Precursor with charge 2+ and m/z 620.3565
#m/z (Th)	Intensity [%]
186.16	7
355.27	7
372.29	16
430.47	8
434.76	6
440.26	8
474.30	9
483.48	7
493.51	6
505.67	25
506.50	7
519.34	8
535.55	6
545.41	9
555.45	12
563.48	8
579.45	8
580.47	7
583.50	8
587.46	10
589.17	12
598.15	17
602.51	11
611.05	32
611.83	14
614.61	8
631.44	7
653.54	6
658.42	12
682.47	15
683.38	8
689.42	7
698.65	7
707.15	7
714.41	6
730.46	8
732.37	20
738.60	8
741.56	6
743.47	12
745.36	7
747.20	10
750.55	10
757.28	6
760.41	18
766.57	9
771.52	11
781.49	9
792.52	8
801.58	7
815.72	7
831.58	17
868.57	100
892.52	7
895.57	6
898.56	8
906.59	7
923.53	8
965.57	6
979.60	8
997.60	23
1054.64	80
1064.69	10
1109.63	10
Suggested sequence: K(+57.02)GEPLAIEAVR
Estimated confidence: 0.50
Lower-ranked matches: (+57.02)-KGEPLAIEAVR (0.35)
These differ only in where the modification sits.
Neutral mass: 1238.698 Da
Peak labels for the leading candidate:
* 474.30 = y4
* 587.46 = y5
* 658.42 = y6
* 771.52 = y7
* 868.57 = y8
* 434.76 = y8^2
* 997.60 = y9
* 1054.64 = y10
* 372.29 = b3
* 653.54 = b6
* 766.57 = b7
* 895.57 = b8
* 979.60 = y9-H2O
* 355.27 = b3-NH3
* 611.05 = precursor-H2O^2

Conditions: Experimental condition: run type: fraction series; organism: Candidatus Nanohaloarchaeum antarcticus with Halorubrum lacusprofundi (enrichment co-culture); material: cells (whole cell protein extract); extract: SDS-PAGE gel slice, in-gel trypsin digest; fraction: gel slice 52-95 kDa. Digestion: trypsin. Instrument: Orbitrap Fusion Lumos. Fragments were measured at unit resolution, so match them within 0.5 m/z.